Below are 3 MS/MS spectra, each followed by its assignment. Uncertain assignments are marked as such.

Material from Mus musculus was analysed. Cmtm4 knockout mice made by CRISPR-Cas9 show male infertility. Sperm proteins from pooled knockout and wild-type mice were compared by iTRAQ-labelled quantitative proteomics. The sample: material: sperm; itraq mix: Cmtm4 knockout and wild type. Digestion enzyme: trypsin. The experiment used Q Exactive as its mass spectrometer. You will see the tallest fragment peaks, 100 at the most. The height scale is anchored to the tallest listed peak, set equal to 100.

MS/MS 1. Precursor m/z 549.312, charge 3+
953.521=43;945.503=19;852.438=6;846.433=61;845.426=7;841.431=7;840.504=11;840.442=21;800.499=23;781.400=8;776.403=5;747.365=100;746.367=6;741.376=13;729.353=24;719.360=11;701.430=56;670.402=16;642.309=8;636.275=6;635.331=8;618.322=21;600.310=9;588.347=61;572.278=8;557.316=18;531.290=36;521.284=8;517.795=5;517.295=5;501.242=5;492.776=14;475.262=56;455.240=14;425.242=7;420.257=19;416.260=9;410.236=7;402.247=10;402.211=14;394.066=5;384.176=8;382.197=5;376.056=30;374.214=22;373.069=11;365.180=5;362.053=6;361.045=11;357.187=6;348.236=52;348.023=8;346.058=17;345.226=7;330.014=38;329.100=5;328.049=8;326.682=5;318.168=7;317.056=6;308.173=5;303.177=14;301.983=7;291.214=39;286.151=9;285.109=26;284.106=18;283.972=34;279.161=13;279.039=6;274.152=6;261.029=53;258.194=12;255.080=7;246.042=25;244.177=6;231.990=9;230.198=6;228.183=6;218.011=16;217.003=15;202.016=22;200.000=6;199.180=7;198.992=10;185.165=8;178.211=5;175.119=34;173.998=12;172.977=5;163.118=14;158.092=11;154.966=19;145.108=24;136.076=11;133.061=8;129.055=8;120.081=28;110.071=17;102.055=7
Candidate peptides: {"(+144.10)-VTAN(+0.98)SEVVIITAGAR": "secure, 99%"}
Labelled peaks: Imm-E = 102.055, tag ion = 145.108, y(1)-NH3 = 158.092, y(1) = 175.119, b(1) = 244.177, y(3)-NH3 = 286.151, y(3) = 303.177, b(2) = 345.226, y(4)-NH3 = 357.187, y(4) = 374.214, b(3) = 416.260, y(5) = 475.262, b(4) = 531.290, y(6) = 588.347, b(5)-H2O = 600.310, b(5) = 618.322, y(7) = 701.430, b(6)-H2O = 729.353, b(6) = 747.365, y(8) = 800.499, b(7) = 846.433, b(8) = 945.503

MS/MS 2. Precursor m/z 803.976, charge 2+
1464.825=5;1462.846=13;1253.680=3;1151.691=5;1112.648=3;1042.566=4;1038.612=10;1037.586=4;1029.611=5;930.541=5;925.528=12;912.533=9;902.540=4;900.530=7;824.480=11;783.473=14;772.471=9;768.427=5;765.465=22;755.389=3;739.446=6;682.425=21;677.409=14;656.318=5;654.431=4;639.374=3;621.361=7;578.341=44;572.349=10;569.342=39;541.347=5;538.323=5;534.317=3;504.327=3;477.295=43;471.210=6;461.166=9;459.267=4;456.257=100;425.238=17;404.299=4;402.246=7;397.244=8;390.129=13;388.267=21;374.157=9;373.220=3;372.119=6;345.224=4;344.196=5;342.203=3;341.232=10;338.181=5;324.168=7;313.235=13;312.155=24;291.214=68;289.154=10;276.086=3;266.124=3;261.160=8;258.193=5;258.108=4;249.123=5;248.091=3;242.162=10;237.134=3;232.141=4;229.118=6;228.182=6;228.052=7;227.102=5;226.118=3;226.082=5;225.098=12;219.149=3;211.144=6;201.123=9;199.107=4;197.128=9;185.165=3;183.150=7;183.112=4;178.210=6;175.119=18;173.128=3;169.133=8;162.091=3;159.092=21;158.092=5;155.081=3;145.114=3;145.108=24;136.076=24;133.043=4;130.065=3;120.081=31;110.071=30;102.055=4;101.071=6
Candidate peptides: {"(+144.10)-PVDILTFVTWK(+144.10)": "secure, 99%"}
Labelled peaks: Imm-F = 120.081, tag ion = 145.108, Imm-W = 159.092, internal VT-CO = 173.128, internal VT-H2O = 183.112, internal VT = 201.123, internal DI = 229.118, b(1) = 242.162, internal TF = 249.123, y(1) = 291.214, a(2) = 313.235, b(2) = 341.232, internal DIL = 342.203, b(3) = 456.257, y(2) = 477.295, a(4) = 541.347, b(4) = 569.342, y(3) = 578.341, a(5) = 654.431, y(4) = 677.409, b(5) = 682.425, b(6)-H2O = 765.465, b(6) = 783.473, y(5) = 824.480, b(7)-H2O = 912.533, y(6) = 925.528, b(7) = 930.541, b(8) = 1029.611, y(7) = 1038.612, b(9)-H2O = 1112.648, y(8) = 1151.691

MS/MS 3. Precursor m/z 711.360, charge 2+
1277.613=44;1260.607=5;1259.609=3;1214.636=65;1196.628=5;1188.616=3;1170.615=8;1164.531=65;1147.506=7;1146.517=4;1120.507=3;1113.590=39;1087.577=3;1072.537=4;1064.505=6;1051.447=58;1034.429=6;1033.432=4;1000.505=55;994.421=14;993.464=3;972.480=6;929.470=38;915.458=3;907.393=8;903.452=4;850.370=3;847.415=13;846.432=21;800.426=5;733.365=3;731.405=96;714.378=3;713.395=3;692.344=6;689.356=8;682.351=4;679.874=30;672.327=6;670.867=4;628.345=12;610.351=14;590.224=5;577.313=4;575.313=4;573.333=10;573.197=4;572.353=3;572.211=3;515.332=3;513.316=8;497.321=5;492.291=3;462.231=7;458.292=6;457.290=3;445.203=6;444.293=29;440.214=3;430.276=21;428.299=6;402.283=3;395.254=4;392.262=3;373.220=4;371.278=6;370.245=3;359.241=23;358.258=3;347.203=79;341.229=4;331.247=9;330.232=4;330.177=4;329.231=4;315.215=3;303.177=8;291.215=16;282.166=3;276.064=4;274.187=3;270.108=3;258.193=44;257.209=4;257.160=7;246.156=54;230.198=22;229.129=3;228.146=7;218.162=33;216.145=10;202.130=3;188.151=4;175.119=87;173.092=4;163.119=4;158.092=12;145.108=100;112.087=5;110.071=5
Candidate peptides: {"(+144.10)-IIGSGC(+57.02)N(+0.98)LDTAR": "uncertain, 45%"}
Labelled peaks: Imm-R-NH3 = 112.087, tag ion = 145.108, y(1)-NH3 = 158.092, y(1) = 175.119, y(2)-H2O = 228.146, y(2)-NH3 = 229.129, a(1) = 230.198, y(2) = 246.156, b(1) = 258.193, y(3)-NH3 = 330.177, y(3) = 347.203, b(2) = 371.278, b(3) = 428.299, y(4)-NH3 = 445.203, y(4) = 462.231, b(4)-H2O = 497.321, b(4) = 515.332, b(5) = 572.353, y(5) = 575.313, y(6)-H2O = 672.327, b(6)-H2O = 714.378, b(7) = 847.415, y(7) = 850.370, y(8) = 907.393, y(9) = 994.421, y(10)-H2O = 1033.432, y(10)-NH3 = 1034.429, y(10) = 1051.447, y(11)-H2O = 1146.517, y(11)-NH3 = 1147.506, y(11) = 1164.531